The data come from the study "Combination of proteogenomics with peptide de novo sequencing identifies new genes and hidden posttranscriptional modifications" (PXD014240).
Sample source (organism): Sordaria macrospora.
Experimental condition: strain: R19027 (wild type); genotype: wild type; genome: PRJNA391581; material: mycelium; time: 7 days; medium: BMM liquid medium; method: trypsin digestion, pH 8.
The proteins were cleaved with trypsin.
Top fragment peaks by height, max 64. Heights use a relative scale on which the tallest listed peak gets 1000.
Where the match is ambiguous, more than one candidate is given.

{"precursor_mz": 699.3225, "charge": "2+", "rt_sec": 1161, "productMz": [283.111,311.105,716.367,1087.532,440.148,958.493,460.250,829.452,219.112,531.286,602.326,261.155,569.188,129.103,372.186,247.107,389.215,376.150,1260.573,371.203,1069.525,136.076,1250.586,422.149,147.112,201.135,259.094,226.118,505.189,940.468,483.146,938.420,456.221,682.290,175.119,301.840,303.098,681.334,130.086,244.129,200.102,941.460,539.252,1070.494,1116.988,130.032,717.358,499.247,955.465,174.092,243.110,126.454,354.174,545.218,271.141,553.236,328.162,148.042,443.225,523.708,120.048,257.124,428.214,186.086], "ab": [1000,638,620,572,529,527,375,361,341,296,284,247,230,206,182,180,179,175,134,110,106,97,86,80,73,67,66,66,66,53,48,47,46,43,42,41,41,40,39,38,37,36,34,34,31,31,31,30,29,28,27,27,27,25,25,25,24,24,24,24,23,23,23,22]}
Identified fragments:
120.048  a1
129.103  y1-18
130.086  y1-17
136.076  immonium Y
147.112  y1
186.086  internal NA
200.102  internal AQ
243.110  internal QN
244.129  y2-17
247.107  b2-64
257.124  internal NAA
259.094  internal EE
261.155  y2
271.141  internal AAQ
283.111  a2
311.105  b2
328.162  internal NAAA
371.203  y3-18
372.186  y3-17
376.150  b3-64
389.215  y3
428.214  internal EINA
440.148  b3
443.225  y4-17
460.250  y4
505.189  b4-64
531.286  y5
569.188  b4
602.326  y6
716.367  y7
829.452  y8
941.460  y9-17
958.493  y9
1069.525  y10-18
1087.532  y10
1250.586  y11
Top candidate: M[+15.9949]YEEINAAAQNK (prob. 0.99)
PTMs: oxidation on M1 | Precursor error: +0.8 ppm | Intensity explained: 84% | Backbone bonds with an ion: 11 of 11 | Source protein: AMP-dependent synthetase/ligase domain-containing protein (SMACR_02381, A0A8S8ZQL4) | Measured neutral mass: 1396.630 Da